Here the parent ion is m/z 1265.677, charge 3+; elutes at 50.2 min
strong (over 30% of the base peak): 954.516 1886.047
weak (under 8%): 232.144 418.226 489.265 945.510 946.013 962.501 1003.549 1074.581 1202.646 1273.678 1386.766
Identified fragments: 232.14 y2, 418.23 y3, 489.27 y4, 1003.55 y9, 1074.58 y10, 1202.65 y11, 1273.68 y12, 1386.77 y13, 1886.05 y18
Assignment: TPEELAAVANFIRQRGRVSIAELAQASNSLIAWGR (0.90)
PTMs: none
Elemental formula: C166H272N52O50
Intensity explained: 33%
From protein: DDRGK domain-containing protein 1 (DDRGK1, Q96HY6)
Measured neutral mass: 3794.009 Da

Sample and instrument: In terms of species, the sample is from Homo sapiens. Note that fragmentation was by HCD.